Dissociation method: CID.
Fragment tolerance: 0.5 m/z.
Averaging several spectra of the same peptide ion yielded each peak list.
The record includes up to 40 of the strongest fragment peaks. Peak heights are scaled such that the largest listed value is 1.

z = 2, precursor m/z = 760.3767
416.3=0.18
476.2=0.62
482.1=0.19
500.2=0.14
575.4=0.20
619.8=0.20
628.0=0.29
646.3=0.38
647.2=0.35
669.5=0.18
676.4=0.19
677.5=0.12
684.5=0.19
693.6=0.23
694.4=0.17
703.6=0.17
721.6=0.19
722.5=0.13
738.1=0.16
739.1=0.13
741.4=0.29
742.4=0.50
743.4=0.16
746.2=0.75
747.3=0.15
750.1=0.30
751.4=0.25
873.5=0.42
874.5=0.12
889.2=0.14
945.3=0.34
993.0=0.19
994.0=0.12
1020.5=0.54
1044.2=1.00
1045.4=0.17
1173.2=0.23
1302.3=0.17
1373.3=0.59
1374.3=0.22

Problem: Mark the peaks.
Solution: [(476.2, "y4+"), (575.4, "y5+"), (646.3, "y6+"), (873.5, "y8+"), (1020.5, "y9+"), (619.8, "y11++"), (669.5, "y12++"), (500.2, "b5+"), (746.2, "b7+"), (945.3, "b9+"), (1044.2, "b10+"), (1302.3, "b12+"), (482.1, "b5-H2O+"), (751.4, "p-H2O++"), (747.3, "b7+ iso1"), (874.5, "y8+ iso1")]

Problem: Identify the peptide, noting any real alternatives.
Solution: Q(pyro)AVSMFVQAVEEAK
Est. probability: 0.99
Runners-up: none in contention

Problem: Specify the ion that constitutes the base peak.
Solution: The ion b10+ gives the peak at m/z 1044.2; it corresponds to the first 10 residues (QAVSMFVQAV), charge 1+.

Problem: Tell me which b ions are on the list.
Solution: b5, b7, b9, b10 and b12.

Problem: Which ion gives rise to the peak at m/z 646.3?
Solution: m/z 646.3 is labelled y6+, which refers to the last 6 residues (AVEEAK), charge 1+.

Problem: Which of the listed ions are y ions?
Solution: y4, y5, y6, y8, y9, y11 and y12.